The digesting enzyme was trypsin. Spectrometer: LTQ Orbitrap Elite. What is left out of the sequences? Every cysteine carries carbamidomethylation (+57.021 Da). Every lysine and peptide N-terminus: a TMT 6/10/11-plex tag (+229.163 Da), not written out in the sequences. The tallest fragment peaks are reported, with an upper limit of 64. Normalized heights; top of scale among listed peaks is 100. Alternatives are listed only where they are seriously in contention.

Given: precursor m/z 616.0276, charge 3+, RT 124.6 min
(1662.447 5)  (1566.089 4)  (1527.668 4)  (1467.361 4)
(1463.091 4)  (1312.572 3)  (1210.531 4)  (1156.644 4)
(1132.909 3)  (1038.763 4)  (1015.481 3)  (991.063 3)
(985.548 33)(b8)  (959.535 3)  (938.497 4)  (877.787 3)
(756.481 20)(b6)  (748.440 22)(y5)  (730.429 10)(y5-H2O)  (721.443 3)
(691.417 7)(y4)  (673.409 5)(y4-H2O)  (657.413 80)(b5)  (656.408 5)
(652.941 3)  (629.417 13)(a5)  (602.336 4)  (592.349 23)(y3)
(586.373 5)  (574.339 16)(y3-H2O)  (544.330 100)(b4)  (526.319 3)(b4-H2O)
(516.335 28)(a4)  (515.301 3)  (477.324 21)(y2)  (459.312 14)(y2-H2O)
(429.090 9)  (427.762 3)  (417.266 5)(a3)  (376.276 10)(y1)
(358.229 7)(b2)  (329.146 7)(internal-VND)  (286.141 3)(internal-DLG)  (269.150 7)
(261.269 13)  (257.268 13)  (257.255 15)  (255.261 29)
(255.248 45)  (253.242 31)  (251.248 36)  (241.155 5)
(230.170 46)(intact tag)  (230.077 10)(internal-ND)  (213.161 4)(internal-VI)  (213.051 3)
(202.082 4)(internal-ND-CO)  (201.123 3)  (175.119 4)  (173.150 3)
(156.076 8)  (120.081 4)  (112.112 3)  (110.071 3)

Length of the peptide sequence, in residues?
A total of 14 residues.

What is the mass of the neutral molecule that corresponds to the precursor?
Evaluating 3 × (m/z − 1.00728) gives 1845.061 Da.

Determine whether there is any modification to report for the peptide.
No, nothing to report.

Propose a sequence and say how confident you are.
GASVIVNDLGVDTK
P(correct): 99%

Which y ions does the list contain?
y1, y2, y3, y4 and y5.

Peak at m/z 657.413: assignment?
For m/z 657.413, the assignment is b5: the first 5 residues (GASVI), charge 1+.

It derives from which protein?
Peroxisomal multifunctional enzyme type 2 (A0A3Q2GPE7), residues 31 to 44.